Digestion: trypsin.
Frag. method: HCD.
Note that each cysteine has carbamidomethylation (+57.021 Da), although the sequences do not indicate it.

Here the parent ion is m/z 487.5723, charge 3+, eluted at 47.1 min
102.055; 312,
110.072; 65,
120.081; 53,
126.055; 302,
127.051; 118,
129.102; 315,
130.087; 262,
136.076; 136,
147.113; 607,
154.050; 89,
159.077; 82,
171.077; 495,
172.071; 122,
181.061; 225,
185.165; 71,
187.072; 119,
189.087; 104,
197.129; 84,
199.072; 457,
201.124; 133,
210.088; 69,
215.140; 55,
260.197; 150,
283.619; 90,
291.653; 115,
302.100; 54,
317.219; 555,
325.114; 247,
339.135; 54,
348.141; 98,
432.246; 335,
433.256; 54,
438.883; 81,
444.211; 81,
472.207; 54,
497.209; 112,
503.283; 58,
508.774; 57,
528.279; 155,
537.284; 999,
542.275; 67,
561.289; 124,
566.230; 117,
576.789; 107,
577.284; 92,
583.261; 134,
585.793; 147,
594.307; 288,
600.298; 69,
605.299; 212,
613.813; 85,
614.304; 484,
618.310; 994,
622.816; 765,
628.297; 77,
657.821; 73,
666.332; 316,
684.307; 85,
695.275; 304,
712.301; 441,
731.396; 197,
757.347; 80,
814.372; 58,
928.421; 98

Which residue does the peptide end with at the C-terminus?
K = lysine.

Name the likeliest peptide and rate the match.
1) ESGNGRELGEDGLK (prob. 0.99)

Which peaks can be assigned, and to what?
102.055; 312 [a1],
110.072; 65 [?],
120.081; 53 [?],
126.055; 302 [?],
127.051; 118 [?],
129.102; 315 [y1-H2O],
130.087; 262 [y1-NH3],
136.076; 136 [?],
147.113; 607 [y1],
154.050; 89 [?],
159.077; 82 [internal-GE-CO],
171.077; 495 [?],
172.071; 122 [internal-GN],
181.061; 225 [?],
185.165; 71 [?],
187.072; 119 [internal-GE],
189.087; 104 [a2],
197.129; 84 [?],
199.072; 457 [b2-H2O],
201.124; 133 [?],
210.088; 69 [?],
215.140; 55 [?],
260.197; 150 [y2],
283.619; 90 [?],
291.653; 115 [?],
302.100; 54 [internal-GED],
317.219; 555 [y3],
325.114; 247 [?],
339.135; 54 [?],
348.141; 98 [?],
432.246; 335 [y4],
433.256; 54 [?],
438.883; 81 [?],
444.211; 81 [?],
472.207; 54 [?],
497.209; 112 [?],
503.283; 58 [?],
508.774; 57 [y9²⁺],
528.279; 155 [y10-H2O²⁺],
537.284; 999 [y10²⁺],
542.275; 67 [?],
561.289; 124 [y5],
566.230; 117 [?],
576.789; 107 [?],
577.284; 92 [?],
583.261; 134 [b6-H2O],
585.793; 147 [y11-NH3²⁺],
594.307; 288 [y11²⁺],
600.298; 69 [y6-H2O],
605.299; 212 [?],
613.813; 85 [y12-H2O²⁺],
614.304; 484 [y12-NH3²⁺],
618.310; 994 [y6],
622.816; 765 [y12²⁺],
628.297; 77 [?],
657.821; 73 [y13-NH3²⁺],
666.332; 316 [y13²⁺],
684.307; 85 [?],
695.275; 304 [?],
712.301; 441 [b7-H2O],
731.396; 197 [y7],
757.347; 80 [?],
814.372; 58 [?],
928.421; 98 [?]

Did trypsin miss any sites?
The chain stayed uncut after R6, which makes 1.

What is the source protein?
Aldehyde dehydrogenase X, mitochondrial (ALDH1B1, P30837), residues 487 to 500.

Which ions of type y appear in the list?
y1, y2, y3, y4, y5, y6, y7, y9, y10, y11, y12 and y13.

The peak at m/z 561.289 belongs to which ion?
Identity of m/z 561.289: y5 - the last 5 residues (EDGLK), charge 1+.